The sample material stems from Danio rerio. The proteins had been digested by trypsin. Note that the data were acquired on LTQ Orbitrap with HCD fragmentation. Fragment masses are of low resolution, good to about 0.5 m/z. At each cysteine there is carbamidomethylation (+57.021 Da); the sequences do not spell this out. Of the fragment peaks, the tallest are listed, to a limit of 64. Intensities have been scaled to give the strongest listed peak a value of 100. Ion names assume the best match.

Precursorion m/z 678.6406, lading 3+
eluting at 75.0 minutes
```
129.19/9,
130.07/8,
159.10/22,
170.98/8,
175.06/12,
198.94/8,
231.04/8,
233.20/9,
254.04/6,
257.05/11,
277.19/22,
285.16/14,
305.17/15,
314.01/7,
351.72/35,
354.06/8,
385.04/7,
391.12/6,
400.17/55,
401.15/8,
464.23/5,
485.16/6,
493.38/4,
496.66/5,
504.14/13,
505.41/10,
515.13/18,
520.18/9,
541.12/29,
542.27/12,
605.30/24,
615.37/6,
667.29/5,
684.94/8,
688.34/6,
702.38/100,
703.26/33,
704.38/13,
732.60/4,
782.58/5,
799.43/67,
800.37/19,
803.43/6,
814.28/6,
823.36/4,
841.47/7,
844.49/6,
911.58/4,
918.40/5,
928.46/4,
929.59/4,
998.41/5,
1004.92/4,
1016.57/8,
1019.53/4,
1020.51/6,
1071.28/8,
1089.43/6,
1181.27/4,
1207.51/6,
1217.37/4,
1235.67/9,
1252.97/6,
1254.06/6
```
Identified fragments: y1 +R = 175.06; y4 +ETV = 504.14; y5 +T = 605.30; y6 +P = 702.38; y6(2+) = 351.72; y7 +P = 799.43; y7(2+) = 400.17; y8 +E = 928.46; b2 +(ac)-DF = 305.17; b4 +VH = 541.12; b5 +F = 688.34; b6 +D = 803.43; b7 +D = 918.40; b8 +T = 1019.53; b10 +SE = 1235.67; y2-NH3 = 257.05; b10-H2O = 1217.37; a2 = 277.19; b4 13C = 542.27; y6 13C = 703.26; y7 13C = 800.37
Proposed peptide: (ac)-DFVHFDDTSEPPTETVR - 0.85
Chemical formula: C89H128N22O33 | Source protein: Alpha-2-macroglobulin (A2M, Q7SIH1)